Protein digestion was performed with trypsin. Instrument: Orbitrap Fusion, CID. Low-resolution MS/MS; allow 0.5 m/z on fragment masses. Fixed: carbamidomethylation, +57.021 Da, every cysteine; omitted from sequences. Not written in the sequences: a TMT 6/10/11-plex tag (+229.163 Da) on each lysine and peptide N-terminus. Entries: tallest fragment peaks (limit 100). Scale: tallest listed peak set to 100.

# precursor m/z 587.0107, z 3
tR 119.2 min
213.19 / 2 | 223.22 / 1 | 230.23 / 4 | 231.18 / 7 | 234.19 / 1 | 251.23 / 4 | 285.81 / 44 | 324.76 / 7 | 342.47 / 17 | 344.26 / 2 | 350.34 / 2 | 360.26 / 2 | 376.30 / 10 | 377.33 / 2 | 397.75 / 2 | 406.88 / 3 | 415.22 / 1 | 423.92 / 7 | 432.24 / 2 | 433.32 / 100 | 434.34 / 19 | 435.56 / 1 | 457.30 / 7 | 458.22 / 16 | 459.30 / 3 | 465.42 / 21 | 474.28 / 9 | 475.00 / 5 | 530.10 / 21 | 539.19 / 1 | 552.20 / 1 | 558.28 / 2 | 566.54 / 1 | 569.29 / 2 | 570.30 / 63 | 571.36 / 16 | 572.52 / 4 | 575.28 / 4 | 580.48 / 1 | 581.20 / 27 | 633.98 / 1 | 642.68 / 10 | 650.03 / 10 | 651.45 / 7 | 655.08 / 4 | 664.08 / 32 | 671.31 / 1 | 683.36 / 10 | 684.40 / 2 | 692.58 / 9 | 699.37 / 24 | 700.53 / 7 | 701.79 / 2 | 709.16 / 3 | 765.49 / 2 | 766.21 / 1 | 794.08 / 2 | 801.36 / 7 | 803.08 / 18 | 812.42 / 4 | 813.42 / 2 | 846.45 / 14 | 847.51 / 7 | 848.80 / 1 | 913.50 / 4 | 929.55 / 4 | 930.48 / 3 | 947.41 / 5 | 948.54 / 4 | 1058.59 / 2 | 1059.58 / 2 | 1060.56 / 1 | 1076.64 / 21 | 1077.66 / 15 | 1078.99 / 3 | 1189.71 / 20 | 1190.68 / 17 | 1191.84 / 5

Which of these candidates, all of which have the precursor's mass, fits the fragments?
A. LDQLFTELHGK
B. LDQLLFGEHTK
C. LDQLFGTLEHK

Choice A, LDQLFTELHGK. Matches (b and y ions) = 21 for A, 10 for B and 11 for C.

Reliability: very strong
Fragment assignments: 376.30 -> y1 | 433.32 -> y2 | 570.30 -> y3 | 285.81 -> y3++ | 683.36 -> y4 | 342.47 -> y4++ | 812.42 -> y5 | 406.88 -> y5++ | 913.50 -> y6 | 457.30 -> y6++ | 651.45 -> y9++ | 458.22 -> b2 | 699.37 -> b4 | 846.45 -> b5 | 423.92 -> b5++ | 947.41 -> b6 | 474.28 -> b6++ | 1076.64 -> b7 | 1189.71 -> b8 | 664.08 -> b9++ | 692.58 -> b10++ | 397.75 -> y5-H2O++ | 929.55 -> b6-H2O | 465.42 -> b6-H2O++ | 1058.59 -> b7-H2O | 581.20 -> precursor-H2O+++ | 377.33 -> y1 isotope | 434.34 -> y2 isotope | 459.30 -> b2 isotope | 571.36 -> y3 isotope | 684.40 -> y4 isotope | 700.53 -> b4 isotope | 813.42 -> y5 isotope | 847.51 -> b5 isotope | 948.54 -> b6 isotope | 1059.58 -> b7-H2O isotope | 1077.66 -> b7 isotope | 1190.68 -> b8 isotope